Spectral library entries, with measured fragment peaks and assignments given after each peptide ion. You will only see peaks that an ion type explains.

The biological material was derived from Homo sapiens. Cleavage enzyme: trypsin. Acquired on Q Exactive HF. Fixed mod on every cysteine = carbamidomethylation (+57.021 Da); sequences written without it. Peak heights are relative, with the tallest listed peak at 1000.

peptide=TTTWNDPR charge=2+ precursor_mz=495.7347
112.0877 37 <Imm-R-17>
159.0921 42 <Imm-W>
175.1056 47 <a_2>
175.1200 66 <y_1>
185.0921 60 <b_2-18>
203.1005 36 <b_2>
272.1710 1000 <y_2>
288.1325 46 <internal TW>
687.3138 51 <y_5>
788.3694 69 <y_6>
Assignment confidence: 0.99

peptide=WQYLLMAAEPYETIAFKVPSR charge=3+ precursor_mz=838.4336
120.0808 129 <Imm-F>
136.0752 155 <Imm-Y>
143.0818 92 <internal AA>
159.0918 1000 <Imm-W>
199.1799 261 <internal LL-28>
227.1760 95 <internal LL>
233.1279 68 <internal PY-28>
245.1298 79 <internal LM>
261.1230 59 <internal PY>
274.1214 142 <internal MAA>
277.1544 139 <internal YL>
298.1184 542 <b_2-17>
315.1445 761 <b_2>
359.2037 512 <y_3>
390.1646 132 <internal EPY>
390.2388 105 <internal YLL>
458.2689 271 <y_4>
478.2058 337 <b_3>
586.3689 121 <y_5>
704.3831 597 <b_5>
733.4354 252 <y_6>
804.4670 389 <y_7>
917.5498 152 <y_8>
1018.6130 117 <y_9>
1407.7543 934 <y_12>
1536.7781 104 <y_13>
Assignment confidence: 0.99